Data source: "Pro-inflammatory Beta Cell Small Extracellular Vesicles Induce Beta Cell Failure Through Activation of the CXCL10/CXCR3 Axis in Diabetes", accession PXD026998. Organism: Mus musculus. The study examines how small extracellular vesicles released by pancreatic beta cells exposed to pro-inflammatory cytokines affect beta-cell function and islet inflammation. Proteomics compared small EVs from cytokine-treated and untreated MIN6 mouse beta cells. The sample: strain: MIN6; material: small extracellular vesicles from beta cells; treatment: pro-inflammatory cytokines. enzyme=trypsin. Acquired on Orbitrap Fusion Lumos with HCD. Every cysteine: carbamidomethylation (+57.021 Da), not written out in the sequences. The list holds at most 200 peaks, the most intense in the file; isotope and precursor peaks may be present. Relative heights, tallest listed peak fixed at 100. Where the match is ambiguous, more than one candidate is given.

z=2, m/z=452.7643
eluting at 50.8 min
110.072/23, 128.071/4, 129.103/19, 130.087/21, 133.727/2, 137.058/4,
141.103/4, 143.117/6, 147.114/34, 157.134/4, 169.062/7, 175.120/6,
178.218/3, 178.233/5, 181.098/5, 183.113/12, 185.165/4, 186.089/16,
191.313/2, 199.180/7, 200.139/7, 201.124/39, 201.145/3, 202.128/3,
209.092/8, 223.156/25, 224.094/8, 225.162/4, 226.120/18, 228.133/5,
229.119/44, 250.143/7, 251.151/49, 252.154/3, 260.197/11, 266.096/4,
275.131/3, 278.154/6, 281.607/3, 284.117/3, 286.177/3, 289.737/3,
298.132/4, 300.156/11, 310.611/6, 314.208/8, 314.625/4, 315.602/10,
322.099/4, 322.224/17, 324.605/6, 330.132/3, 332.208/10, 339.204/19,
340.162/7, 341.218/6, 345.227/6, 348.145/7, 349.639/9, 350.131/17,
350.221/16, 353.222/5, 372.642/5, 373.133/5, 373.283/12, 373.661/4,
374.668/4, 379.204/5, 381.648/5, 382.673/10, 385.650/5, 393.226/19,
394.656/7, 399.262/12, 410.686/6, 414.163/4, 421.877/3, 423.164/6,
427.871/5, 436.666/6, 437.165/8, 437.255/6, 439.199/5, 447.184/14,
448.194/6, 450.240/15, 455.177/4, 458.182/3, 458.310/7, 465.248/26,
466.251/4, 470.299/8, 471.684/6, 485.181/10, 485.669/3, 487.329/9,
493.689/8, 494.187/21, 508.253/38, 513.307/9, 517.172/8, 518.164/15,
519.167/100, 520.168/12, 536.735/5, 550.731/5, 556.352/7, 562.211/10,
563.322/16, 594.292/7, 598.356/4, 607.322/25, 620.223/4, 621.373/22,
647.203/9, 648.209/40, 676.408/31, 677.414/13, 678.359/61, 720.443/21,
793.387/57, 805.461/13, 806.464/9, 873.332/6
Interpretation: VEIIATMK
ID confidence: 99%
Other contenders: nothing close
Molecular formula: C40H73N9O12S; Theoretical neutral mass: 903.5099 Da; Precursor error: +4.5 ppm; Explained intensity: 19%; Backbone bonds with an ion: 7 of 7; Protein match: C-X-C motif chemokine 10 (Cxcl10, P17515); Position in protein: 60-67; Protein's organism: Mus musculus; Neutral mass: 903.514 Da; Order taken from the database: none
Peaks accounted for: 129.10 = y(1)-H2O; 130.09 = y(1)-NH3; 147.11 = y(1); 201.12 = a(2); 202.13 = a(2) iso1; 229.12 = b(2); 278.15 = y(2); 314.21 = a(3); 379.20 = y(3); 450.24 = y(4); 563.32 = y(5); 676.41 = y(6); 677.41 = y(6) iso1; 805.46 = y(7); 806.46 = y(7) iso1
Likely also present: GQVYILGR [z=2] - 175.12 = y(1); 186.09 = b(2); 345.23 = y(3); 458.31 = y(4); 621.37 = y(5); 720.44 = y(6)